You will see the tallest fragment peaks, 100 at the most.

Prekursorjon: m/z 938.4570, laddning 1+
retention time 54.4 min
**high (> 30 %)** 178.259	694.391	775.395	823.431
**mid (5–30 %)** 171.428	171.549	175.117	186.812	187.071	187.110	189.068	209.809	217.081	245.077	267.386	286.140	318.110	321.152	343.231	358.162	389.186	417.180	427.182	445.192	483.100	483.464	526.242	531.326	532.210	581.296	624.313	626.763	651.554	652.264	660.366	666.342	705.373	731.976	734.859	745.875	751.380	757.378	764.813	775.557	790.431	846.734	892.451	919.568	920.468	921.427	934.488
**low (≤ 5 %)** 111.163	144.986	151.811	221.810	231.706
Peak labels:
- 581.296: y5
- 694.391: y6
- 823.431: y7
- 245.077: b2
- 358.162: b3
- 445.192: b4
- 757.378: b7
- 427.182: b4-H2O
- 526.242: b5-H2O
- 217.081: a2
- 921.427: p-NH3
Candidate: DELSVGRY
Confidence in the match: 0.98
Modifications: none | Calculated monoisotopic mass: 937.4505 Da | Precursor error: -0.8 ppm | Matched intensity: 31% | Cleavages seen: 5 of 7 | From protein: Homeobox protein Hox-A9 (HOXA9, P31269) | Location: 23-30 | Organism: Homo sapiens | Precursor neutral mass: 937.450 Da | Residues whose order the peaks leave open: V5-R7

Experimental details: Source organism: Homo sapiens. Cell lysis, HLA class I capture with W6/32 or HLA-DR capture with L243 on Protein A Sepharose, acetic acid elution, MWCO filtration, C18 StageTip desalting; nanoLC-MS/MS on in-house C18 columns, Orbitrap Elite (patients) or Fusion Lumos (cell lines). Experimental condition: clinical group: acute myeloid leukemia; extract: HLA-bound peptides (immunoprecipitation). No digest: the peptides were measured without adding a protease. Fragmentation = HCD.